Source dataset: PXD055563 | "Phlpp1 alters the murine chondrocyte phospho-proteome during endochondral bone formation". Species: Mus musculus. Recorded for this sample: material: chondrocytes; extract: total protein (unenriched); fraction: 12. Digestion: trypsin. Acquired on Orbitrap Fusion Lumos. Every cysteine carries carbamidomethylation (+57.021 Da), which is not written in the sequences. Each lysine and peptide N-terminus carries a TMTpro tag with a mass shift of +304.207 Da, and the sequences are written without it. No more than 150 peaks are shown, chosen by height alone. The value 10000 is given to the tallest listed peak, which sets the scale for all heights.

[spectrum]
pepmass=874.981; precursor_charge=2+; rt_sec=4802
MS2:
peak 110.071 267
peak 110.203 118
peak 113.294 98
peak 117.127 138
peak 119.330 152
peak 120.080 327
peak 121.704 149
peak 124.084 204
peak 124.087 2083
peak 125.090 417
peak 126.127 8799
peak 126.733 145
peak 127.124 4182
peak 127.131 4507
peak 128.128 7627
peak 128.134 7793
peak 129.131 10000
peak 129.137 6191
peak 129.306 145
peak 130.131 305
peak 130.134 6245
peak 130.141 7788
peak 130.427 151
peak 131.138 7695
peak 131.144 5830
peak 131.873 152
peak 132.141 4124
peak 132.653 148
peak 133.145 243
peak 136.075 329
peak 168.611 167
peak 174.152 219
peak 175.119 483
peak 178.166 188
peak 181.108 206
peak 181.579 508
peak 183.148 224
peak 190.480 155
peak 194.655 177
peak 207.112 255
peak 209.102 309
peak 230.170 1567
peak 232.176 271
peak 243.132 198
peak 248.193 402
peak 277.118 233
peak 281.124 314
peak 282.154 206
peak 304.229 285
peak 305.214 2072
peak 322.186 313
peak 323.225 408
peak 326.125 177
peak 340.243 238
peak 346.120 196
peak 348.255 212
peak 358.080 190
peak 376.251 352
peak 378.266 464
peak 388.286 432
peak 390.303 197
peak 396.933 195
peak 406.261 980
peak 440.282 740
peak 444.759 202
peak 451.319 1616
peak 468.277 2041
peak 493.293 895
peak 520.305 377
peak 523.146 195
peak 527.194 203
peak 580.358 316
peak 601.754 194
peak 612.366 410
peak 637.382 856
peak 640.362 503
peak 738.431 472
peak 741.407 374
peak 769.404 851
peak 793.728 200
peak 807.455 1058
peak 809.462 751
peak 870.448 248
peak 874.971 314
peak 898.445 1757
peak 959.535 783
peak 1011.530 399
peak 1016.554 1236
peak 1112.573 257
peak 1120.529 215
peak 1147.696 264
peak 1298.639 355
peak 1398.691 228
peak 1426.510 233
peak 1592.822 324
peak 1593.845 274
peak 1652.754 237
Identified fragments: 451.319: y1, 580.358: y2, 637.382: y3, 738.431: y4, 406.261: b1, 493.293: b2, 640.362: b3, 769.404: b4, 898.445: b5, 1011.530: b6, 1112.573: b7, 1298.639: b9, 378.266: a1, 612.366: a3, 741.407: a4, 870.448: a5, 120.080: imm(F), 305.214: intact tag, 126.127: reporter ion, 127.124: reporter ion, 127.131: reporter ion, 128.128: reporter ion, 128.134: reporter ion, 129.131: reporter ion, 129.137: reporter ion, 130.131: reporter ion, 130.134: reporter ion, 130.141: reporter ion, 131.138: reporter ion, 131.144: reporter ion, 132.141: reporter ion, 133.145: reporter ion
Call: TSFEELTGEK (confidence 0.99)
Modifications: only the fixed ones | Calculated mass: 1747.9489 Da | Intensity explained: 80% | Cleavages seen: 9 of 9 | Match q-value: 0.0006 | Protein match: Prostaglandin G/H synthase 2 (Ptgs2, Q05769) | Protein positions: 462-471 | Taxon: Mus musculus | Neutral mass: 1747.947 Da | Cleavage: one end was not made by the enzyme | Order taken from the database: none